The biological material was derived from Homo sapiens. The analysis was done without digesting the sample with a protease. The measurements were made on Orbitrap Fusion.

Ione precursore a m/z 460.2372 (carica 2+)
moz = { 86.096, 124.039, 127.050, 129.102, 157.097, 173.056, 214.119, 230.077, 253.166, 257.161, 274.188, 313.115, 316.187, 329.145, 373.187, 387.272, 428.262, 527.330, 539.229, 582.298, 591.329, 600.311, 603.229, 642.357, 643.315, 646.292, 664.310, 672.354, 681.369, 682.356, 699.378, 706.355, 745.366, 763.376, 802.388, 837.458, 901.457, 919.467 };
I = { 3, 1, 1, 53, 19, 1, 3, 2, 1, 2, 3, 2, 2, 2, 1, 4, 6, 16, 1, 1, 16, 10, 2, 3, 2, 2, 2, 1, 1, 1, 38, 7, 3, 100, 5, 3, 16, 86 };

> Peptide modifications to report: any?
Yes, this peptide has oxidation on M6.

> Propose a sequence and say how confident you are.
GVGDGM[+15.9949]IRV
Estimated probability: 99%
Alternative assignments: nothing close

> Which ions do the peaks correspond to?
y7 (763.376), precursor (919.467), a2 (129.102), y7-CH4SO (699.378), b2 (157.097), y5-CH4SO (527.330), y5 (591.329), y6 (706.355), b8 (802.388), y3 (387.272), imm. L/I (86.096), y2 (274.188), y7-H2O (745.366), y6-CH4SO (642.357), b3 (214.119), b4 (329.145), y2-NH3 (257.161), int(GDG) (230.077), b7 (646.292), int(GD) (173.056), y7-H2O(2+) (373.187)

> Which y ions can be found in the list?
y2, y3, y5, y6 and y7.

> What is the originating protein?
Gem-associated protein 5 (GEMIN5, Q8TEQ6), residues 398 to 406.